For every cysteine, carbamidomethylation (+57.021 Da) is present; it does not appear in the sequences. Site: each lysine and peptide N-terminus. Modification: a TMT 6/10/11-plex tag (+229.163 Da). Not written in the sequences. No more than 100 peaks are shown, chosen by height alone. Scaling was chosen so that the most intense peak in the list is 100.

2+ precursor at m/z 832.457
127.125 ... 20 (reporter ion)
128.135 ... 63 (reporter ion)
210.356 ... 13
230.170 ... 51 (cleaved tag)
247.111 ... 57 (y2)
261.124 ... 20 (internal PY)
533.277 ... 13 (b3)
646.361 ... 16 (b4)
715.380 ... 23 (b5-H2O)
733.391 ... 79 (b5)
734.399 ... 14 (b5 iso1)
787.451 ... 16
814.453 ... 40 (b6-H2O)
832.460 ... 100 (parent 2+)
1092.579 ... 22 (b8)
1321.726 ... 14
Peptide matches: {"ESSLSVPYVIIPM": "good"}
Modified residues: only the fixed ones
Chemical formula: C74[13C]4H127N14[15N]O22S
Calculated monoisotopic mass: 1662.9105 Da
Cleavages seen: 5 of 12
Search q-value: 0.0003
Protein match: Complement C3a.1 precursor (c3a.1, A0A8M1P7C1)
Protein positions: 877-889
Taxon: Danio rerio
Precursor neutral mass: 1662.899 Da
Residues whose order the peaks leave open: E1-S3, V6-Y8, V9-I11, P12-M13

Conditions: Sample from Danio rerio. Peptides were produced with trypsin as the protease. Acquisition instrument: Q Exactive.